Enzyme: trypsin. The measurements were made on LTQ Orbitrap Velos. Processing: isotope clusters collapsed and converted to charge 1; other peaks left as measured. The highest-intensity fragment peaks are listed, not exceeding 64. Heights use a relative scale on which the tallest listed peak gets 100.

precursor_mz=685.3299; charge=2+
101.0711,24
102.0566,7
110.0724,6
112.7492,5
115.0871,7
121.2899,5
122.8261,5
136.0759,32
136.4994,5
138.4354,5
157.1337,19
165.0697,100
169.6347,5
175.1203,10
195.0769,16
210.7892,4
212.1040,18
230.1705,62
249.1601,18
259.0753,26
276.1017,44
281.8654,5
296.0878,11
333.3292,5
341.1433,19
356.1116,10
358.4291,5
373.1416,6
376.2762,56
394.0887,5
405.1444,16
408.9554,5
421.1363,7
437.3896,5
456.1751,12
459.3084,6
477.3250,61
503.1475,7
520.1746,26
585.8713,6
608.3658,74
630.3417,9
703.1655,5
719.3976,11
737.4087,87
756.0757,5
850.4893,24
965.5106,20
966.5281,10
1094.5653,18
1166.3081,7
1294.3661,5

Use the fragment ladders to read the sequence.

Neutral mass 1368.645 Da (precursor m/z 685.3299, 2+).

The y ladder begins at 19.018 (water plus a proton) and is read from the C-terminus:
y1 376.2762: +357.2584 = K(+229.16)
y2 477.3250: +101.0488 = T
y3 608.3658: +131.0408 = M
y4 737.4087: +129.0429 = E
y5 850.4893: +113.0806 = L/I
y6 965.5106: +115.0213 = D
y7 1094.5653: +129.0547 = E
Subtracting the last y ion from MH+: 275.09 = a gap that may be C(+71.04) + T, or M(+15.99) + Q (this step gives no order)

b ladder as read from the N-terminus, with a proton (1.007) as the base:
b2 276.1017: +275.0944 = a gap that may be C(+71.04) + T, or M(+15.99) + Q (this step gives no order)
b3 405.1444: +129.0427 = E
b4 520.1746: +115.0302 = D

These singly charged ions give only part of the sequence: (275.0944 Da)EDLEMTK[+229.1629]. Leu and Ile weigh the same, so both are written L.

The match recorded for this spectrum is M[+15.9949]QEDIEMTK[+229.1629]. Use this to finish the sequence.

- M[+15.9949]Q: calculated 275.094, observed 275.0944
Calculated mass 1368.647 Da; observed 1368.645 Da.

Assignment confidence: 0.99
Assignments:
  376.2762 y1 +K[+229.1629]
  477.3250 y2 +T
  608.3658 y3 +M
  737.4087 y4 +E
  850.4893 y5 +I
  965.5106 y6 +D
  1094.5653 y7 +E
  276.1017 b2 +M[+15.9949]Q
  405.1444 b3 +E
  520.1746 b4 +D
  719.3976 y4-H2O
  212.1040 b2-CH4SO
  259.0753 b2-NH3
  341.1433 b3-CH4SO
  456.1751 b4-CH4SO
  503.1475 b4-NH3
  101.0711 immonium Q
  102.0566 immonium E
  230.1705 whole tag